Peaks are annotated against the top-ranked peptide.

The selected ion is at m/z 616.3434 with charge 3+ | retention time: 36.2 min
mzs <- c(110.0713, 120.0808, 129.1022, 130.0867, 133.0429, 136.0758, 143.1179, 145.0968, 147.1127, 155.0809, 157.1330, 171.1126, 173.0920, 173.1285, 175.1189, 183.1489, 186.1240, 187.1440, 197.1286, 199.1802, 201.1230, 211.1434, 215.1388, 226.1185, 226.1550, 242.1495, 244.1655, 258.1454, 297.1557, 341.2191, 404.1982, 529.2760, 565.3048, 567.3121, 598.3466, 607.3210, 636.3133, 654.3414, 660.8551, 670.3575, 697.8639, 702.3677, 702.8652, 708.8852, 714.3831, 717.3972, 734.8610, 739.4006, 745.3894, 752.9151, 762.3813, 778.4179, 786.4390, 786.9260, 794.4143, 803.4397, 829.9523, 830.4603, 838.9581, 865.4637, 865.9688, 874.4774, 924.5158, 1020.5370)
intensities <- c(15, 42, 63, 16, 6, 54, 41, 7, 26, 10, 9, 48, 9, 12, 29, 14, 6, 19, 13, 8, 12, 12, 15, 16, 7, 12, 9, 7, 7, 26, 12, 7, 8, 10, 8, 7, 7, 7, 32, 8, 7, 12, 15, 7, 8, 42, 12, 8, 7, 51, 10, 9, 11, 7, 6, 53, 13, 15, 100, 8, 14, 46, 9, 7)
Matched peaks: 175.12 y(1) | 565.30 y(4) | 778.42 y(6) | 660.86 y(11)++ | 717.40 y(12)++ | 752.92 y(13)++ | 803.44 y(14)++ | 838.96 y(15)++ | 874.48 y(16)++ | 171.11 b(2) | 242.15 b(3) | 708.89 y(12)-NH3++ | 829.95 y(15)-H2O++ | 865.46 y(16)-H2O++ | 865.97 y(16)-NH3++ | 143.12 a(2) | 145.10 internal AT-CO | 155.08 internal AT-H2O | 173.09 internal AT | 173.13 internal LS-CO | 201.12 internal LS | 258.15 internal LSG | 136.08 imm. Y | 830.46 y(15)-H2O++ isotope
Shortlist:
1. VAATALSGRELNVNIYR | 99%
Chemical formula: C80H135N25O25 | Matched intensity: 55% | Cleavages seen: 9 of 16 | Neutral mass: 1846.008 Da | Stretches of unproven order: S7-L11, N12-V13, N14-Y16

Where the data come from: Recorded for this sample: run type: standard. Fragmentation | HCD. Origin: chemical peptide synthesis.